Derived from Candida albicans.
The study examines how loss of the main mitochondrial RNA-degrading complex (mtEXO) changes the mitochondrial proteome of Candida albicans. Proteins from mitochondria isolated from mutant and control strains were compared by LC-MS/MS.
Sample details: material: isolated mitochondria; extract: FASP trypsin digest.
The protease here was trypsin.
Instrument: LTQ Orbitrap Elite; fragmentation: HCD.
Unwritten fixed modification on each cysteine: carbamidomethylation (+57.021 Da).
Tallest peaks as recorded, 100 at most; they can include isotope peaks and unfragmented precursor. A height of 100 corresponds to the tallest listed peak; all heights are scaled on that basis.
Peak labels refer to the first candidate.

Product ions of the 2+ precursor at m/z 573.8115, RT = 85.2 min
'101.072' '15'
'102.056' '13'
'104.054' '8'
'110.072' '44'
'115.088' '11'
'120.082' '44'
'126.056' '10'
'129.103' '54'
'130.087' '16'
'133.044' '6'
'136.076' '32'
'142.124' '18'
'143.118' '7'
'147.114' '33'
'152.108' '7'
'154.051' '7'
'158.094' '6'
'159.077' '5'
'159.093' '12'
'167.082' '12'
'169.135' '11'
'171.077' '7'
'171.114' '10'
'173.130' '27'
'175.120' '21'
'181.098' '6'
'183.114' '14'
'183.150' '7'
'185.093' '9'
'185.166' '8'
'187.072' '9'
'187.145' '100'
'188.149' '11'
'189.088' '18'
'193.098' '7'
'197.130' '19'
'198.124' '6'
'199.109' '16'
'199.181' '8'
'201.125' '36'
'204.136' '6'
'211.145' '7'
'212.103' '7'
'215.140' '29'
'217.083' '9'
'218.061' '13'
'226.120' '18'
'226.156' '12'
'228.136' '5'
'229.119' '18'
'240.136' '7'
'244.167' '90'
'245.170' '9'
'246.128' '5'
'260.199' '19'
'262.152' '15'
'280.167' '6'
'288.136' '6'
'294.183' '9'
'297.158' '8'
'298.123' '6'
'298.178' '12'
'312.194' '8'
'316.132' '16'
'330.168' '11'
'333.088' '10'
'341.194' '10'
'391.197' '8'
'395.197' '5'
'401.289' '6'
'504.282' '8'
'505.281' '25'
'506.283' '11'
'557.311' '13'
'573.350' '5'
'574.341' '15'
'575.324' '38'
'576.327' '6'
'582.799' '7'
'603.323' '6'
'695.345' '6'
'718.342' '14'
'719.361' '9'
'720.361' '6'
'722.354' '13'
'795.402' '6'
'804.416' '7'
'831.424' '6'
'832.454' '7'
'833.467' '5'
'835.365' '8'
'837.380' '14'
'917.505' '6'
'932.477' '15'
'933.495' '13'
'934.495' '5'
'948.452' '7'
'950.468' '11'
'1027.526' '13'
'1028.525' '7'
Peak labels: 147.114 = y1 +K; 244.167 = y2 +P; 603.323 = y5 +IMD; 718.342 = y6 +D; 831.424 = y7 +I; 932.477 = y8 +T; 215.140 = b2 +LT; 129.103 = y1-H2O; 130.087 = y1-NH3; 226.156 = y2-H2O; 197.130 = b2-H2O; 298.178 = b3-H2O; 187.145 = a2; 330.168 = internal-TID; 104.054 = imm(M); 188.149 = a2 iso1; 245.170 = y2 iso1
Shortlist: {"LTTIDIMDPK": 0.99}
Modified residues: none
Elemental formula: C50H87N11O17S
Precursor mass error: +7.2 ppm
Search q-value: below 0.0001
Protein: Glutaredoxin-like protein (CAALFM_C303200CA, A0A1D8PJN7)
Residues: 26-35
Protein's organism: Candida albicans
Neutral mass: 1145.608 Da
Likely co-fragmented peptide: TIPQAEKLDSMLESR, 3+, precursor 573.30. Ions: 175.120 = y1; 262.152 = y2; 312.194 = b3; 391.197 = y3; 504.282 = y4; 722.354 = y6; 837.380 = y7; 950.468 = y8